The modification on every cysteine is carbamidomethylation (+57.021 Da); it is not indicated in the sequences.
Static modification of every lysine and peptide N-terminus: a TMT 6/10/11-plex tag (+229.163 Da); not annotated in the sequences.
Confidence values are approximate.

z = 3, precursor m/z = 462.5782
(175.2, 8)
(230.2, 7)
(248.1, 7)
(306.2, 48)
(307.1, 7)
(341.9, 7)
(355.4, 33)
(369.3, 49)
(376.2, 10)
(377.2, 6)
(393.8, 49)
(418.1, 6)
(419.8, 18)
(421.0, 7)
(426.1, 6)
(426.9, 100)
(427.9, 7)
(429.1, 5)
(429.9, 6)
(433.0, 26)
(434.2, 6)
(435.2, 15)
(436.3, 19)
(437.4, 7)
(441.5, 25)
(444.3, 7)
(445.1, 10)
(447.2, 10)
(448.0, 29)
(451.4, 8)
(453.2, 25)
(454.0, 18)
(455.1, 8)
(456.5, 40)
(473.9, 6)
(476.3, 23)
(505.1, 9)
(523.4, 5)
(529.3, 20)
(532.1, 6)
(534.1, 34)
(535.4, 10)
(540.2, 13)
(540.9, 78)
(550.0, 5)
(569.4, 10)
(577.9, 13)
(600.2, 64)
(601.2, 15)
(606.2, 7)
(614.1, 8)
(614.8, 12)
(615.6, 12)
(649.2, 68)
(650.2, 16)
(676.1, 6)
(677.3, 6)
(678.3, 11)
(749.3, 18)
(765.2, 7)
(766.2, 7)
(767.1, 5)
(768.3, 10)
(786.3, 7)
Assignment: WIAHDVEMR
Est. probability: 99%
Lower-ranked matches: none
Chemical formula: C59[13C]4H97N16[15N]O16S; Calculated monoisotopic mass: 1384.7124 Da; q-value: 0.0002; From protein: Gigaxonin (Gan, Q8CA72); Taxon: Mus musculus; Residues the ladder does not order: W1-I2
Peak annotations: y1 175.2; y2 306.2; y3 435.2; y4 534.1; y5 649.2; y6 786.3; y6++ 393.8; b2 529.3; b3 600.2; b4++ 369.3; b5++ 426.9; b6++ 476.3; b7++ 540.9; precursor-H2O+++ 456.5; b3 isotope 601.2; y5 isotope 650.2

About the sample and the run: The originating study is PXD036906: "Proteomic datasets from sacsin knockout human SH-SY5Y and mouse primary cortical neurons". Sample from Mus musculus. Digestion: trypsin. Fragmentation technique: CID. Fragment tolerance: 0.5 m/z.